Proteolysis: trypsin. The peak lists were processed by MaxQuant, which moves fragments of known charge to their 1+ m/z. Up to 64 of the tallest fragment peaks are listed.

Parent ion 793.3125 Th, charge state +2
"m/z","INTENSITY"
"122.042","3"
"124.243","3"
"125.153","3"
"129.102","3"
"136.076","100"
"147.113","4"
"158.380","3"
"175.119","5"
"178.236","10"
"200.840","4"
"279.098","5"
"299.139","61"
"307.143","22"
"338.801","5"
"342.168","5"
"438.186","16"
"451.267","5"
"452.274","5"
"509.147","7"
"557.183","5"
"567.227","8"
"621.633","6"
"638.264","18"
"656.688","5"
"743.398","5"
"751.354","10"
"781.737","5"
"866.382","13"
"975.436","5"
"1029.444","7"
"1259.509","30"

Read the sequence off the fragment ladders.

Neutral precursor mass: 1584.610 Da, from m/z 793.3125 at charge 2+.

y ladder, starting at 19.018 for water plus a proton, read from the C-terminus:
y1 147.113: +128.095 = K
y2 307.143: +160.030 = C(+57.02)
y3 438.186: +131.043 = M
y4 567.227: +129.041 = E
y5 638.264: +71.037 = A
y6 751.354: +113.090 = L/I
y7 866.382: +115.028 = D
y8 1029.444: +163.062 = Y
y10 1259.509: +230.065 = possibly D + D
From: last y ion; to: whole peptide (MH+); difference: 326.11 = possibly Y + Y

Partial sequence: <326.11><230.065>YDLAEMC[Carbamidomethyl]K. L = Leu or Ile.

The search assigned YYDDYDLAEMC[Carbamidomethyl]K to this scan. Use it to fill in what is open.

Gap 326.11 -> YY (326.127)
Gap 230.065 -> DD (230.054)
The peptide's calculated mass is 1584.611 Da.

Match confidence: confident
Annotated peaks: 147.113 y1 +K; 307.143 y2 +C[Carbamidomethyl]; 438.186 y3 +M; 567.227 y4 +E; 638.264 y5 +A; 751.354 y6 +L; 866.382 y7 +D; 1029.444 y8 +Y; 1259.509 y10 +DD; 557.183 b4; 129.102 y1-H2O; 299.139 a2; 279.098 int(YD); 136.076 imm. Y